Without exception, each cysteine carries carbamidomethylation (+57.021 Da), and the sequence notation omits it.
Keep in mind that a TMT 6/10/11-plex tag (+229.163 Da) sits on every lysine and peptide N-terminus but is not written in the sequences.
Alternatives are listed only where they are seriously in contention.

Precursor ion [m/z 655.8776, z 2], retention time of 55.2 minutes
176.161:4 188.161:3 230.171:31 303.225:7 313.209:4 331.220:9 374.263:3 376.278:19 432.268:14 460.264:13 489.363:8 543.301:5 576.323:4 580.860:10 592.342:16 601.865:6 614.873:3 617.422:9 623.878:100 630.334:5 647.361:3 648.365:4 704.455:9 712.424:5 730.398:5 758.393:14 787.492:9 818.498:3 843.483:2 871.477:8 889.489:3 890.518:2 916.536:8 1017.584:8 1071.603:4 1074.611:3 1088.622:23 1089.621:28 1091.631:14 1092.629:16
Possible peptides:
* TEM[Oxidation]SQIK	99%
Mods: oxidation on M3
Mass error: +6.8 ppm
Intensity explained: 61%
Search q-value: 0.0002
Taxon: Desulfitobacterium hafniense
Assigned peaks:
176.161 4 unassigned
188.161 3 unassigned
230.171 31 whole tag
303.225 7 a1
313.209 4 unassigned
331.220 9 b1
374.263 3 unassigned
376.278 19 y1
432.268 14 a2
460.264 13 b2
489.363 8 y2
543.301 5 b3-CH4SO
576.323 4 unassigned
580.860 10 unassigned
592.342 16 unassigned
601.865 6 unassigned
614.873 3 unassigned
617.422 9 y3
623.878 100 precursor-CH4SO^2+
630.334 5 b4-CH4SO
647.361 3 precursor-NH3^2+
648.365 4 unassigned
704.455 9 y4
712.424 5 unassigned
730.398 5 unassigned
758.393 14 b5-CH4SO
787.492 9 y5-CH4SO
818.498 3 unassigned
843.483 2 unassigned
871.477 8 b6-CH4SO
889.489 3 unassigned
890.518 2 unassigned
916.536 8 y6-CH4SO
1017.584 8 unassigned
1071.603 4 unassigned
1074.611 3 unassigned
1088.622 23 unassigned
1089.621 28 unassigned
1091.631 14 unassigned
1092.629 16 unassigned

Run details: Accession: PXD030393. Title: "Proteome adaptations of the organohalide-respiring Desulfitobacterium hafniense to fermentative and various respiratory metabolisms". Origin (species): Desulfitobacterium hafniense DCB-2. Sample details: strain: DCB-2; material: cells; extract: OFF-Gel peptide fraction; fraction: 07. Digestion enzyme: trypsin. Fragmentation by HCD; spectra measured on Orbitrap Fusion Lumos.